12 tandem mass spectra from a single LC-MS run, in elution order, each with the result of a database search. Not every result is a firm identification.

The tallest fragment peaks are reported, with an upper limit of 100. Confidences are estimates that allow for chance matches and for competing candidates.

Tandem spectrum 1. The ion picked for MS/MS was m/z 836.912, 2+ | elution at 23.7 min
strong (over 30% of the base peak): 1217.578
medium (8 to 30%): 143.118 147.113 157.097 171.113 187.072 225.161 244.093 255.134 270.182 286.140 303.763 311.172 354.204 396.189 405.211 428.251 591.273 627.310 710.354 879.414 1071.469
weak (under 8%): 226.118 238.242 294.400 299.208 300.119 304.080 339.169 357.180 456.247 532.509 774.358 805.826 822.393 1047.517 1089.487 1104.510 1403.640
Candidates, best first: unknown
Precursor neutral mass: 1671.809 Da

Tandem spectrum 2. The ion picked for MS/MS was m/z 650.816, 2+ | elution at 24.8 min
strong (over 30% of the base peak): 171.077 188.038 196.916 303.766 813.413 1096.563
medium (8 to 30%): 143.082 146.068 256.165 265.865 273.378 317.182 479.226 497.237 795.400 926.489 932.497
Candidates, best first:
- GM[Oxidation]P[Oxidation]GLP[Oxidation]GPAGTP[Oxidation]GK (confidence 0.35)
- none of these (confidence 0.65)
Precursor neutral mass: 1299.617 Da
Marked peaks:
mz,ion
143.082,int P[Oxidation]G-CO
171.077,int P[Oxidation]G
317.182,y3
497.237,int P[Oxidation]GPAGT
795.400,y9-H2O
813.413,y9
926.489,y10
1096.563,y12

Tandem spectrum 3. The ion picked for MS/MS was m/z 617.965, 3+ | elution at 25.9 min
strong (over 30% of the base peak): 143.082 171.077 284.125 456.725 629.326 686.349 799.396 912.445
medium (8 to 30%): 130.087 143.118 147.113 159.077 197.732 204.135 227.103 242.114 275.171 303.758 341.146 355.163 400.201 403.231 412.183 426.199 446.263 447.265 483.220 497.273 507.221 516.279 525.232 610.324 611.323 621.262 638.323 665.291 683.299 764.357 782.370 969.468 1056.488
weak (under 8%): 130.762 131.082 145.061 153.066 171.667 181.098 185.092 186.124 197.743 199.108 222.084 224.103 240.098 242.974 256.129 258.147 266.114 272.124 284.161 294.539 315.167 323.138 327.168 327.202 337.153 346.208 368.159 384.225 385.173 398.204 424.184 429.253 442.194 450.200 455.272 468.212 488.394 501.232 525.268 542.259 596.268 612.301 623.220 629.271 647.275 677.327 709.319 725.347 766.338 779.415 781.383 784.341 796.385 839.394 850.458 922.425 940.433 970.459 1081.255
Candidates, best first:
- TGP[Oxidation]P[Oxidation]GPSGISGP[Oxidation]P[Oxidation]GP[Oxidation]P[Oxidation]GAAGK (confidence 0.70)
- none of these (confidence 0.30)
Precursor neutral mass: 1850.873 Da
Marked peaks:
mz,ion
130.087,y1-NH3
131.082,a2
143.082,int AA
145.061,int SG
147.113,y1
159.077,b2
171.077,int GP[Oxidation]
185.092,int PS
186.124,y2-H2O
199.108,int P[Oxidation]P[Oxidation]-CO
204.135,y2
224.103,int GPS-H2O
227.103,int P[Oxidation]P[Oxidation]
242.114,int GPS
258.147,y3-NH3
272.124,b3
275.171,y3
284.125,int GP[Oxidation]P[Oxidation]
315.167,y7^2
341.146,int GP[Oxidation]P[Oxidation]G
346.208,y4
355.163,int P[Oxidation]GPS
385.173,b4
400.201,y9^2
403.231,y5
412.183,int P[Oxidation]GPSG
424.184,b5-H2O
426.199,int P[Oxidation]P[Oxidation]GAA
442.194,b5
456.725,y10^2
468.212,int P[Oxidation]P[Oxidation]GPS
483.220,int P[Oxidation]P[Oxidation]GAAG
516.279,y6
525.232,int P[Oxidation]P[Oxidation]GPSG
525.268,int P[Oxidation]GPSGI
612.301,y7-NH3
629.326,y7
665.291,b8-H2O
683.299,b8
686.349,y8
725.347,y17-H2O^2
782.370,y9-NH3
796.385,b9
799.396,y9
912.445,y10
922.425,b11-H2O
940.433,b11
969.468,y11
1056.488,y12

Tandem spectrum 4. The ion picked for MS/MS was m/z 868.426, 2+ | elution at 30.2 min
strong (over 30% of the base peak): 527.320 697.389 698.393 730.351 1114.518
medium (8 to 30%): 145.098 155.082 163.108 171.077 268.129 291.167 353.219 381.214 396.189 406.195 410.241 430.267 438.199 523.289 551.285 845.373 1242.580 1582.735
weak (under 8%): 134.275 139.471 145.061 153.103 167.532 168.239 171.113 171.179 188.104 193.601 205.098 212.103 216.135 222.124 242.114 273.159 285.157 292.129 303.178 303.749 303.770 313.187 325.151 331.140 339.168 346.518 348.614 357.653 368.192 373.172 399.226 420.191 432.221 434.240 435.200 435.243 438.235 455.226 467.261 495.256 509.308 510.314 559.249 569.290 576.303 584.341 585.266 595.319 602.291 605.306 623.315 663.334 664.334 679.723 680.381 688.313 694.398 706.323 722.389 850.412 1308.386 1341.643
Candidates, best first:
- GPP[Oxidation]GAVGAP[Oxidation]GVNGAP[Oxidation]GEAGR (confidence 0.65)
- GP[Oxidation]PGAVGAP[Oxidation]GVNGAP[Oxidation]GEAGR (confidence 0.05)
- none of these (confidence 0.30)
Precursor neutral mass: 1734.837 Da
Marked peaks for the first candidate:
mz,ion
155.082,b2
268.129,b3
303.178,y3
325.151,b4
368.192,a5
396.189,b5
432.221,y4
467.261,a6
495.256,b6
585.266,y6-NH3
595.319,a8
602.291,y6
605.306,b8-H2O
623.315,b8
730.351,y8

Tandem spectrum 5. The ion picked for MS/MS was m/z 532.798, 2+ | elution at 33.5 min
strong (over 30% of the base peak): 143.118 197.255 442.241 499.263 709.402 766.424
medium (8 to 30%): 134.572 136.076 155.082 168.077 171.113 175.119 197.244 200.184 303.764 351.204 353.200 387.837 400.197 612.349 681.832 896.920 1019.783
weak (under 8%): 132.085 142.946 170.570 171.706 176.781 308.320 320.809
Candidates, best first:
- GLQGPLGPP[Oxidation]GR (confidence 0.70)
- none of these (confidence 0.30)
Precursor neutral mass: 1063.581 Da
Marked peaks:
mz,ion
143.118,a2
155.082,int GP
171.113,b2
175.119,y1
442.241,y4
499.263,y5
612.349,y6
709.402,y7
766.424,y8

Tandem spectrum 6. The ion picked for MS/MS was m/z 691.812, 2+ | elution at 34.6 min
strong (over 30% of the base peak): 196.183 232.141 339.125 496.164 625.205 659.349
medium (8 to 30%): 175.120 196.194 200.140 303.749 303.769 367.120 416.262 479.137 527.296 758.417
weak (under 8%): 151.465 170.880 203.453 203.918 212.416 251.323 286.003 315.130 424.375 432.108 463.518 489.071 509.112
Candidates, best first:
- VNEEEVGGEALGR plus an aluminium ion in place of three protons (+23.958 Da), site not determined (confidence 0.90)
Organism: Equus caballus; Precursor neutral mass: 1381.609 Da
Marked peaks:
mz,ion
175.120,y1
232.141,y2
315.130,int GGEA
339.125,a3
367.120,b3
416.262,y4
479.137,b4-NH3
496.164,b4
527.296,y5-H2O
625.205,b5
659.349,y7
758.417,y8

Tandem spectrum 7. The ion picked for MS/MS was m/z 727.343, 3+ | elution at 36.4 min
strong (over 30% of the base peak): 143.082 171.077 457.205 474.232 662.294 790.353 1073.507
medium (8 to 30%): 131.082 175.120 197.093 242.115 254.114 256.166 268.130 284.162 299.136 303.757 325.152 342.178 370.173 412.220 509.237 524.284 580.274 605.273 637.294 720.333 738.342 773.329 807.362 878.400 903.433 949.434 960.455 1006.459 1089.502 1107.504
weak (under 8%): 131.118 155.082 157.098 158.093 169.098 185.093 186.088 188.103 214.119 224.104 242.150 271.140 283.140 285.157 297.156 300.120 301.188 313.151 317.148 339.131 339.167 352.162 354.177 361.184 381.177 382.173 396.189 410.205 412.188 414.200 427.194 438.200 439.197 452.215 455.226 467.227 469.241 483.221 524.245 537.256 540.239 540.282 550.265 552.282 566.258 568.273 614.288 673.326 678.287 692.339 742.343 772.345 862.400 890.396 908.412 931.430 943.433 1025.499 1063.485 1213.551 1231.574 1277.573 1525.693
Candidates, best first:
- GP[Oxidation]AGAP[Oxidation]GPP[Oxidation]GAAGTP[Oxidation]GLQGMP[Oxidation]GER (confidence 0.65)
- none of these (confidence 0.35)
Precursor neutral mass: 2179.007 Da
Marked peaks:
mz,ion
143.082,a2
155.082,int GP
157.098,int P[Oxidation]A-CO
158.093,y1-NH3
171.077,b2
175.120,y1
185.093,int P[Oxidation]A
186.088,int QG
214.119,a3
224.104,b3-H2O
242.115,b3
242.150,int LQ
268.130,int P[Oxidation]GP
271.140,a4
284.162,int P[Oxidation]GL
299.136,b4
300.120,int P[Oxidation]GE
313.151,int P[Oxidation]AGA
325.152,int GPP[Oxidation]G
339.167,int AP[Oxidation]GP
342.178,a5
352.162,b5-H2O
361.184,y3
370.173,b5
381.177,int P[Oxidation]GPP[Oxidation]
410.205,int PP[Oxidation]GAA
412.220,int P[Oxidation]GLQ
438.200,int P[Oxidation]GPP[Oxidation]G
452.215,y8^2
455.226,a6
457.205,y4-NH3
467.227,int PP[Oxidation]GAAG
469.241,int P[Oxidation]GLQG
474.232,y4
483.221,b6
509.237,int P[Oxidation]GPP[Oxidation]GA
537.256,y10^2
540.239,b7
605.273,y5
637.294,b8
662.294,y6
772.345,y7-H2O
773.329,y7-NH3
790.353,y7
807.362,b10
878.400,b11
903.433,y8
931.430,b12-H2O
943.433,y9-NH3
949.434,b12
960.455,y9
1006.459,b13
1073.507,y10
1089.502,b14-H2O
1107.504,b14
1213.551,y12-H2O
1231.574,y12
1277.573,b16
1525.693,y16-H2O

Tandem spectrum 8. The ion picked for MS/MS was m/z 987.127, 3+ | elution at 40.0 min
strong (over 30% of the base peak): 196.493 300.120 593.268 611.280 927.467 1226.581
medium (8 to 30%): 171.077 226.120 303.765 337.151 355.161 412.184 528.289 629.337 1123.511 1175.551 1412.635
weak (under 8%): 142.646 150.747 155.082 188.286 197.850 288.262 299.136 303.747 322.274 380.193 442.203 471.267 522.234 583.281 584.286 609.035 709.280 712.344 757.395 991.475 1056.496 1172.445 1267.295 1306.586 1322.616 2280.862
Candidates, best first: unidentified
Precursor neutral mass: 2958.359 Da

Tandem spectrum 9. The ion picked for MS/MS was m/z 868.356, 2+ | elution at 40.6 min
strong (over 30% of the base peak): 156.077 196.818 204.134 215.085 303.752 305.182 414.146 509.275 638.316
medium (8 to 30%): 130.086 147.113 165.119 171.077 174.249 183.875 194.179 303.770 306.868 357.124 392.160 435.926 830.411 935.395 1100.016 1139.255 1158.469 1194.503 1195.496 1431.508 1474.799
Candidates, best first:
- C[Carbamidomethyl]VN[Ammonia-loss]GQC[Carbamidomethyl]VC[Carbamidomethyl]HEGFTGK (confidence 0.70)
- none of these (confidence 0.30)
Precursor neutral mass: 1734.697 Da
Marked peaks:
mz,ion
130.086,y1-NH3
147.113,y1
204.134,y2
305.182,y3
357.124,b3
414.146,b4
509.275,y5
638.316,y6
935.395,y8
1194.503,y10
1195.496,y10 isotope

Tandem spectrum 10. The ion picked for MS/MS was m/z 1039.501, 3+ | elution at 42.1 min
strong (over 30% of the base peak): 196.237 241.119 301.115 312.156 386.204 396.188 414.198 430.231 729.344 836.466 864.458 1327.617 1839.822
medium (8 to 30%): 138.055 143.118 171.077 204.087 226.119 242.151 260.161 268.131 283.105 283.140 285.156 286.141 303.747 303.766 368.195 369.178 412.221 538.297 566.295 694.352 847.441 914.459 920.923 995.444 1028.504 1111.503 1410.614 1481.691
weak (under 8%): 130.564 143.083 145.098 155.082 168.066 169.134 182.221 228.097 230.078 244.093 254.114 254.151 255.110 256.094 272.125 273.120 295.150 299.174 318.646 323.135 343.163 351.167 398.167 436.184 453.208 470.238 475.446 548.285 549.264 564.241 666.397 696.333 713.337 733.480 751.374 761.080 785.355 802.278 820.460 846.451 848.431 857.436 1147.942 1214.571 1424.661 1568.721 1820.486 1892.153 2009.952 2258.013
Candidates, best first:
- GDAGLP[Oxidation]GPQGLQGLP[Oxidation]GTSGPP[Oxidation]GENGKP[Oxidation]GEP[Oxidation]GP[Oxidation]K (confidence 0.65)
- none of these (confidence 0.35)
Precursor neutral mass: 3115.481 Da
Marked peaks:
mz,ion
242.151,y2-H2O
244.093,b3
254.114,int P[Oxidation]GT-H2O
260.161,y2
268.131,int P[Oxidation]GP
272.125,int P[Oxidation]GT
273.120,a4
283.105,b4-H2O
283.140,int GPQ
299.174,y3-H2O
301.115,b4
343.163,int TSGP
386.204,a5
396.188,b5-H2O
412.221,y4-H2O
414.198,b5
430.231,y4
453.208,int P[Oxidation]GPQG
566.295,int P[Oxidation]GPQGL
729.344,y7
857.436,y8
914.459,y9
1028.504,y10
1214.571,y12
1327.617,y13
1424.661,y14
1481.691,y15
1568.721,y16
2009.952,y21

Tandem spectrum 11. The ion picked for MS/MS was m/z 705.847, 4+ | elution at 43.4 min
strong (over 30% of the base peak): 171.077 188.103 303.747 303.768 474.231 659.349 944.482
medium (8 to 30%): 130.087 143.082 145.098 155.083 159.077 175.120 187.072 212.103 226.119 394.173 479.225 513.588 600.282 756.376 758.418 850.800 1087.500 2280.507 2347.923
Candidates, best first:
- GEQGPAGPP[Oxidation]GFQGLP[Oxidation]GPAGTAGEVGKP[Oxidation]GER (confidence 0.30)
- none of these (confidence 0.70)
Precursor neutral mass: 2819.359 Da
Marked peaks:
mz,ion
159.077,a2
175.120,y1
187.072,b2
226.119,int GPA
474.231,y4
600.282,int PP[Oxidation]GFQG
659.349,y6
756.376,y16^2
758.418,y7
944.482,y9

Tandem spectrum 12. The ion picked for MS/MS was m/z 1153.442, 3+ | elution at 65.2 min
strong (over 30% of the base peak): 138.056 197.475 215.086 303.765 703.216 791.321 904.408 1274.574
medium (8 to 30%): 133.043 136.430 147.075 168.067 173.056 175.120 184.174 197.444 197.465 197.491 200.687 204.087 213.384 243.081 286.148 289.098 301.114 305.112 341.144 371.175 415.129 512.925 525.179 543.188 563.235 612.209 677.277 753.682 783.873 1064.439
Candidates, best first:
- C[Pyro-carbamidomethyl]VDGQC[Carbamidomethyl]VC[Carbamidomethyl]QDGFAGEDC[Carbamidomethyl]NEPLC[Carbamidomethyl]LNNC[Carbamidomethyl]NNR (confidence 0.40)
- none of these (confidence 0.60)
Precursor neutral mass: 3457.304 Da
Marked peaks:
mz,ion
133.043,C(cam) immonium
173.056,int DG
175.120,y1
215.086,a2
243.081,b2
289.098,int QC[Carbamidomethyl]
301.114,int DGQ
341.144,int NEP
371.175,int PLC[Carbamidomethyl]
415.129,b4
525.179,b5-H2O
543.188,b5
563.235,y4
677.277,y5
703.216,b6
791.321,y6
904.408,y7
1064.439,y8
1274.574,y10

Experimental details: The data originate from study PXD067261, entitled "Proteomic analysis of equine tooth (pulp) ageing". Sample: Equus caballus. Label-free proteomics of horse cheek tooth dental pulp to characterise protein changes with ageing and dental disease. Teeth came from mature adult, old healthy and diseased (apical infection) horses, with old healthy teeth as age-matched controls for disease. Sample conditions: material: dental pulp of cheek tooth; extract: guanidine hydrochloride extract. For digestion, trypsin was used. The mass spectrometer was Q Exactive HF.